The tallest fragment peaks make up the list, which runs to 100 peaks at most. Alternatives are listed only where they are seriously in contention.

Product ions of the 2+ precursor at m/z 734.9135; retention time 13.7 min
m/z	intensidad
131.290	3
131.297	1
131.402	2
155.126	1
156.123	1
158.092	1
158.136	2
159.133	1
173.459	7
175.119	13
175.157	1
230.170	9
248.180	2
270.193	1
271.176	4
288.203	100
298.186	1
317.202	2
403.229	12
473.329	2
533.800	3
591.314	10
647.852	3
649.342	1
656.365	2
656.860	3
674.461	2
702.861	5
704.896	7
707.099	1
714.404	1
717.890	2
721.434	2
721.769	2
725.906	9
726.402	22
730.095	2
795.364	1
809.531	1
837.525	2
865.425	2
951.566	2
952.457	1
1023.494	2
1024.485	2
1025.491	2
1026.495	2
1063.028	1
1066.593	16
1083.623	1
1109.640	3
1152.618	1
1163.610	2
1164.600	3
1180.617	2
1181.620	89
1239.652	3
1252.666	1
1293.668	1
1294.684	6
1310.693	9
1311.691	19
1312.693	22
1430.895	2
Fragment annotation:
y1-NH3	158.092
y1	175.119
whole tag	230.170
y2-H2O	270.193
y2-NH3	271.176
y2	288.203
b1	317.202
y3	403.229
b5^2	533.800
b6^2	591.314
b7^2	647.852
b2	674.461
precursor-H2O^2	725.906
precursor-NH3^2	726.402
y6	795.364
a3	809.531
b3	837.525
b4	951.566
b5	1066.593
y7	1152.618
b6-H2O	1163.610
b6-NH3	1164.600
b6	1181.620
Rank 1: (+229.16)-SK(+229.16)YNDDIR
Reliability: 0.99
Modifications: a TMT 6/10/11-plex tag on the N-terminus and a TMT 6/10/11-plex tag on K2; Bond coverage: 7 of 7; Taxon: Homo sapiens; Precursor neutral mass: 1467.812 Da; Order taken from the database: none

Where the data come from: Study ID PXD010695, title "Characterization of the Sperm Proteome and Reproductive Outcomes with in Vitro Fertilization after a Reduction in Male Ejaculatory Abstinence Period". Material from Homo sapiens was analysed. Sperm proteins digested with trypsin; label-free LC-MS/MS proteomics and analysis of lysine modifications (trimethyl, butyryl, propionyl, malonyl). Sample details: material: sperm from semen; clinical group: normal. Digestion: trypsin. MS/MS on Orbitrap Fusion, fragmentation by HCD.